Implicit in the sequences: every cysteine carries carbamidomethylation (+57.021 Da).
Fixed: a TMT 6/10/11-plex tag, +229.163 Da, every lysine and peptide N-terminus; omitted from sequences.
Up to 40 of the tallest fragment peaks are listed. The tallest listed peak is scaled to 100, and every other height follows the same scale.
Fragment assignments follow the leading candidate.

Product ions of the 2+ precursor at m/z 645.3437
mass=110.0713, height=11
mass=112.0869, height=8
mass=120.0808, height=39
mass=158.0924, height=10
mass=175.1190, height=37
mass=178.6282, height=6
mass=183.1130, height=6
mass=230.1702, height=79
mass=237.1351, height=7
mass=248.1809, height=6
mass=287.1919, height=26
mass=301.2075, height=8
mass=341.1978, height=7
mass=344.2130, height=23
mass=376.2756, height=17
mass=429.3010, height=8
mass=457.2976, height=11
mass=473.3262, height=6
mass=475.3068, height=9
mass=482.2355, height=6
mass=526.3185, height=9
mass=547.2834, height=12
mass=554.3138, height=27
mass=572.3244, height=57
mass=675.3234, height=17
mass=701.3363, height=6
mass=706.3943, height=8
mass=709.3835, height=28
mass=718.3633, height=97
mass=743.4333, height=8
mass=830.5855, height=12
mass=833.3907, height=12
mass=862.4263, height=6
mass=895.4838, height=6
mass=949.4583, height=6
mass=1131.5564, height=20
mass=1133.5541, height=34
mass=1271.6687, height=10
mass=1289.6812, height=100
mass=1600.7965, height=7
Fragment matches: 175.1190 y1 +R | 482.2355 y4 +SYG | 718.3633 y6 +HV | 833.3907 y7 +N(+0.98) | 344.2130 b1 +N | 457.2976 b2 +L | 572.3244 b3 +N(+0.98) | 709.3835 b4 +H | 895.4838 b6 +VS | 158.0924 y1-NH3 | 701.3363 y6-NH3 | 554.3138 b3-H2O | 429.3010 a2 | 1289.6812 precursor | 237.1351 int HV | 110.0713 imm H | 112.0869 imm R-NH3 | 230.1702 tag ion
Proposed sequence: NLN(+0.98)HVSYGR - 99%
PTMs: deamidation on N3
Monoisotopic mass: 1288.6727 Da
Precursor error: +0.1 ppm
Matched intensity: 66%
Cleavages seen: 7 of 8
Observed mass: 1288.673 Da

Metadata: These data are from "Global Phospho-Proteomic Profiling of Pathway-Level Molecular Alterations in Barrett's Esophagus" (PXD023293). The origin of the sample is Homo sapiens. Sample details: material: esophageal biopsy; multiplexed: Barrett's esophagus, paired adjacent normal and non-Barrett's control biopsies. The proteins underwent trypsin digestion. The peptides were measured on Q Exactive HF-X. Processing: isotope clusters collapsed and converted to charge 1; other peaks left as measured.